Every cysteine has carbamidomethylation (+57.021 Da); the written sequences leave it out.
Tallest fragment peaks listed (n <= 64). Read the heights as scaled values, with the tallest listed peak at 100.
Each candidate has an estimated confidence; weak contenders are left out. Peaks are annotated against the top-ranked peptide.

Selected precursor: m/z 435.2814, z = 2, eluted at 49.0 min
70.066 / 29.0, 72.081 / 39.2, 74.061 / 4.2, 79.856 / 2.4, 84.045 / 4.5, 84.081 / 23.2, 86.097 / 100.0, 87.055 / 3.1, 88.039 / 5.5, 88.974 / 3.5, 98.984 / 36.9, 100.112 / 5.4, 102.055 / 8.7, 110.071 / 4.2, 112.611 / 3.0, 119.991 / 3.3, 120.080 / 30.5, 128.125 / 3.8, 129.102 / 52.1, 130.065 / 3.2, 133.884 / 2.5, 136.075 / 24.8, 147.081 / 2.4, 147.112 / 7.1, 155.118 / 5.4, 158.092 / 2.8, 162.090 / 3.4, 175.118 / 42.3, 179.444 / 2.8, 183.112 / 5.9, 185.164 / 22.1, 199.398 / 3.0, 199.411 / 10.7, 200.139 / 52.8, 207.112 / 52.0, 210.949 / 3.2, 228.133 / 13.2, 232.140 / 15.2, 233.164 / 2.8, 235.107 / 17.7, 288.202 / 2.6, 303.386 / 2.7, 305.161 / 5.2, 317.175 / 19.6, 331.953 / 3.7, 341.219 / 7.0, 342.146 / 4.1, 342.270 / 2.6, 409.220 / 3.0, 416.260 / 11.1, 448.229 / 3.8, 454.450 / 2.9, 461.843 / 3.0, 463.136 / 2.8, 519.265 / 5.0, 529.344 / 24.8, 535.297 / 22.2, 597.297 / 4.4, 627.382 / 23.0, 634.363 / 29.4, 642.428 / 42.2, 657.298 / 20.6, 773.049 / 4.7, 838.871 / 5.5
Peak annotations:
immonium L/I: 86.10
a1: 87.06
y1-NH3: 158.09
y1: 175.12
a2: 200.14
b2: 228.13
b3: 341.22
y4: 416.26
y5: 529.34
y6: 642.43
Proposed sequence: NIIIGLAR, very likely, 90%
Theoretical neutral mass: 868.5494 Da | Precursor mass error: -1.4 ppm | Backbone bonds with an ion: 4 of 7 | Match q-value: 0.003 | Order not fixed by the main ion series: N1-I2, G5-A7

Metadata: Species sampled: Schistosoma mansoni. Recorded for this sample: material: esophageal fragment of adult worm; time: adult, 45 days after mouse infection. Enzyme used for proteolysis: trypsin. Acquisition was done on Q Exactive HF.